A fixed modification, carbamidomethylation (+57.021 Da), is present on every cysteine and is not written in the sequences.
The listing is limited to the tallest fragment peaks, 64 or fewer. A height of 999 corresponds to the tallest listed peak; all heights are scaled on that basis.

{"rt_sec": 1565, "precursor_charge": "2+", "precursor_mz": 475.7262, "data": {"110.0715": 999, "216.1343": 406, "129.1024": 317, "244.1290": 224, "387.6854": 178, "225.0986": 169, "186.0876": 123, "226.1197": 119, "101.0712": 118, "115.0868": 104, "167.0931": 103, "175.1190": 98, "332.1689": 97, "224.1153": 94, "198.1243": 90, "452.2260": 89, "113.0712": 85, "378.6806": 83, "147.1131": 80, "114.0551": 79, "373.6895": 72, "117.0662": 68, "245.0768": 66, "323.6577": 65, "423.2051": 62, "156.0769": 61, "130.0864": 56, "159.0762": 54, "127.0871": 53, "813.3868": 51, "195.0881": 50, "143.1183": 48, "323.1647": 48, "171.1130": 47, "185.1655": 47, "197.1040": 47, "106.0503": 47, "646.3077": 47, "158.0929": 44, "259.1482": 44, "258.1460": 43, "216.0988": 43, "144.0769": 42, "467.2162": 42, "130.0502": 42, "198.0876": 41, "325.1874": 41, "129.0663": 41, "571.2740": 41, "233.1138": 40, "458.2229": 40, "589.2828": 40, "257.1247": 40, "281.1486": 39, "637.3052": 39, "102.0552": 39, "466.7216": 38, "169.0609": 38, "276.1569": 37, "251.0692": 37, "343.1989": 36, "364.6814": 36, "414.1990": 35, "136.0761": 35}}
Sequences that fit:
  HSGIGHGQAS | firm, 99%
Modifications: none | Elemental formula: C38H59N15O14 | Calculated monoisotopic mass: 949.4366 Da | Explained intensity: 40% | Bonds covered: 7 of 9 | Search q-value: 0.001 | Observed mass: 949.438 Da | Residues whose order the peaks leave open: G3-G5
Ion assignments:
mz,ion
101.0712,Imm-Q
106.0503,y1+
110.0715,Imm-H
159.0762,y2-H2O+
197.1040,a2+
225.0986,b2+
257.1247,internal GQA
258.1460,internal SGI
323.6577,b7++
378.6806,b8-H2O++
387.6854,b8++
414.1990,b9-H2O++
423.2051,b9++
452.2260,b5+
466.7216,precursor-H2O++
467.2162,precursor-NH3++
571.2740,b6-H2O+
589.2828,b6+
646.3077,b7+
813.3868,y9+

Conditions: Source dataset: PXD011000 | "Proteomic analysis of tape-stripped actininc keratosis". Sample: Homo sapiens. Tape-stripped stratum corneum; RapiGest extraction with sonication and heating, TCEP reduction, iodoacetamide alkylation, trypsin digestion, Oasis HLB desalting; label-free LC-MS/MS on Q Exactive. Sample conditions: material: skin stratum corneum (tape strip); clinical group: actinic keratosis lesion. Protease for the digest: trypsin. The measurements used Q Exactive as the mass spectrometer and HCD for fragmentation.